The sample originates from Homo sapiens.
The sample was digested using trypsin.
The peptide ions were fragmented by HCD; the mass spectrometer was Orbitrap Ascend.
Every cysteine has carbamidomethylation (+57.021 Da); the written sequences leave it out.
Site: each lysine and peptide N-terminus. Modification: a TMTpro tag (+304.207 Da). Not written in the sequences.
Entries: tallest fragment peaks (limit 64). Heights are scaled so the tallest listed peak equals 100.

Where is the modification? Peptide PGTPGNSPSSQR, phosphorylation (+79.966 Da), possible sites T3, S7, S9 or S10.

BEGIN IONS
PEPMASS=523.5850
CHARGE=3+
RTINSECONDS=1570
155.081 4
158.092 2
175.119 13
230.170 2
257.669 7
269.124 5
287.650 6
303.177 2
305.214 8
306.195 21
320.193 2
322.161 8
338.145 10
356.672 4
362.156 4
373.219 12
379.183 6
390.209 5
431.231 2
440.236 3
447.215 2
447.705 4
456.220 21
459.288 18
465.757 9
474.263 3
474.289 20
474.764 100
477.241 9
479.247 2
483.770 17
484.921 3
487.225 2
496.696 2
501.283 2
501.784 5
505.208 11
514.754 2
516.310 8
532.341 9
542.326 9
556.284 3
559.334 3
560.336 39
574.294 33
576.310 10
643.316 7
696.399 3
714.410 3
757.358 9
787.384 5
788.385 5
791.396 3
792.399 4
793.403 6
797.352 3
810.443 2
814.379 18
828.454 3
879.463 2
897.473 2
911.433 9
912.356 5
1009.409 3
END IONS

The site is S7: PGTPGNS[Phospho]PSSQR. A modification at S7 accounts for y5++ at 287.650, y4 at 477.241 and y5 at 574.294, whereas one at S9 does not. Take y5++ at 287.650, y4 at 477.241 and y5 at 574.294: this evidence fits S7 and not S10. S7 fits y9++ at 505.208, b3 at 560.336 and y8 at 912.356; the alternative, T3, fails to.

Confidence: confident
Peak identities: 560.336 is b3 | 574.294 is y5 | 456.220 is y9-H3PO4++ | 814.379 is y8-H3PO4 | 459.288 is b2 | 175.119 is y1 | 505.208 is y9++ | 532.341 is a3 | 542.326 is b3-H2O | 477.241 is y4 | 757.358 is y7-H3PO4 | 911.433 is y9-H3PO4 | 305.214 is intact tag | 322.161 is y6-H3PO4++ | 643.316 is y6-H3PO4 | 379.183 is y7-H3PO4++ | 287.650 is y5++ | 269.124 is internal-PGN | 912.356 is y8 | 390.209 is y3 | 155.081 is internal-PG | 714.410 is b5 | 696.399 is b5-H2O | 1009.409 is y9 | 556.284 is y5-H2O | 828.454 is b6 | 158.092 is y1-NH3 | 897.473 is b7-H3PO4 | 303.177 is y2 | 810.443 is b6-H2O | 496.696 is y9-NH3++